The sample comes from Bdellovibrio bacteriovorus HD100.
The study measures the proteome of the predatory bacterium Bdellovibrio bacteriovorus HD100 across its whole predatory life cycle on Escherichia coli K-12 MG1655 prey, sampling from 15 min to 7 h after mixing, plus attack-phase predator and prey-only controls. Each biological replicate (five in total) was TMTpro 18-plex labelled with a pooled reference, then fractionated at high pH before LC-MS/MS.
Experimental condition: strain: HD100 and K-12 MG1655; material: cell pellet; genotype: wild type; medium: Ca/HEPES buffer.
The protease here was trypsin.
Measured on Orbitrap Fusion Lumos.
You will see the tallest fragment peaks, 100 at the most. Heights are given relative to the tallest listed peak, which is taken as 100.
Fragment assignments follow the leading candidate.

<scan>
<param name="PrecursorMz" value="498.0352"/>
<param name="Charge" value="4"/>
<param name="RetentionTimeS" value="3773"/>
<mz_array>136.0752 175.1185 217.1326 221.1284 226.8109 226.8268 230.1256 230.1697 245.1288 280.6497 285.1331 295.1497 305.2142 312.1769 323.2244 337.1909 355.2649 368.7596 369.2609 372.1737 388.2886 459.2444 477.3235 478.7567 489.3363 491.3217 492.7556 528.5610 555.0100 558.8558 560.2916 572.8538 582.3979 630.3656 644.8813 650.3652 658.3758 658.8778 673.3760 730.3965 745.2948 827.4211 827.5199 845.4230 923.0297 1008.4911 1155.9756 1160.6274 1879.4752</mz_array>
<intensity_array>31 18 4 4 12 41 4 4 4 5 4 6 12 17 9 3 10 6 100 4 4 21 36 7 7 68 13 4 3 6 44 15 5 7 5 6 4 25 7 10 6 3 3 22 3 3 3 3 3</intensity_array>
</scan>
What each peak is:
- 175.1185: y1 +R
- 312.1769: y2 +H
- 459.2444: y3 +F
- 230.1256: y3 2+
- 560.2916: y4 +T
- 280.6497: y4 2+
- 673.3760: y5 +L
- 337.1909: y5 2+
- 730.3965: y6 +G
- 845.4230: y7 +D
- 1008.4911: y8 +Y
- 369.2609: b1 2+ +[+304.2071]-K[+304.2071]
- 491.3217: b3 2+ +PF
- 572.8538: b4 2+ +Y
- 630.3656: b5 2+ +D
- 658.8778: b6 2+ +G
- 295.1497: y2-NH3
- 827.4211: y7-H2O
- 650.3652: b6-NH3 2+
- 217.1326: int(PF-CO)
- 245.1288: int(PF)
- 285.1331: int(FH)
- 136.0752: immonium Y
- 305.2142: intact tag
Possible sequences:
* [+304.2071]-K[+304.2071]PFYDGLTFHR, 0.99
PTMs: a TMTpro tag on the N-terminus and a TMTpro tag on K1
Molecular formula: C82[13C]14H143N19[15N]4O22
From protein: Peptidyl-prolyl cis-trans isomerase (ppiA, Q6MRB4)
Position in protein: 92-102
Taxon: Bdellovibrio bacteriovorus